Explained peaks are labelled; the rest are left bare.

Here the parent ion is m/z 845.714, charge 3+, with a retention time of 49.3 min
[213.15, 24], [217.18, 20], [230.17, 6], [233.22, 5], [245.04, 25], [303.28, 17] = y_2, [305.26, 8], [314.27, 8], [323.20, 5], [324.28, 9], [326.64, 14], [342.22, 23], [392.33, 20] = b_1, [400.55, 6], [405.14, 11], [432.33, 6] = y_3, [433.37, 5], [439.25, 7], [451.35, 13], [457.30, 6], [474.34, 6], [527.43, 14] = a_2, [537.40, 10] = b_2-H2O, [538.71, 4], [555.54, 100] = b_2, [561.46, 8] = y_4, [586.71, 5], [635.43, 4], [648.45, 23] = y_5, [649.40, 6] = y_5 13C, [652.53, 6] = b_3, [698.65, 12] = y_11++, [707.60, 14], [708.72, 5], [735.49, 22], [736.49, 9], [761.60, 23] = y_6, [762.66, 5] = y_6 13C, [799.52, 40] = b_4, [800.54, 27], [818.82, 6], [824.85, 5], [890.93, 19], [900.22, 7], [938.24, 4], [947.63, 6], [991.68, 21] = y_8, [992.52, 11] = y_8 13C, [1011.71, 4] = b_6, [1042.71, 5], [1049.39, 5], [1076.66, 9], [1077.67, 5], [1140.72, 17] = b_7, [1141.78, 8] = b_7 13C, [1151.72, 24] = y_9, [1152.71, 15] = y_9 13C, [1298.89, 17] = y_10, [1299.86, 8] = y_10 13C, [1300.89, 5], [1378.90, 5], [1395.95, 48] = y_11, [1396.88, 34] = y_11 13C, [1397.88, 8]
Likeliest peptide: [TMTpro]-SYPM[Oxidation]PDEPFC[Carbamidomethyl]TELSEEQR
How sure: firm, 99%
Chemical formula: C102[13C]7H164N24[15N]2O39S2 | Explained intensity: 57% | Backbone bonds with an ion: 14 of 17 | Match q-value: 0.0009 | Species: Mus musculus | Measured neutral mass: 2534.120 Da | Residues the ladder does not order: P5-D6, T11-E12, Q17-R18

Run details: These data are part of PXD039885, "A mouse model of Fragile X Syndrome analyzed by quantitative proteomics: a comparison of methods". Origin (species): Mus musculus. Conditions of this sample: material: cerebellum; tmt mix: wild type and Fmr1 knockout. Proteolytic enzyme: trypsin. Fragmentation was carried out by HCD, with Orbitrap Eclipse as the instrument. Low-resolution MS/MS; allow 0.5 m/z on fragment masses.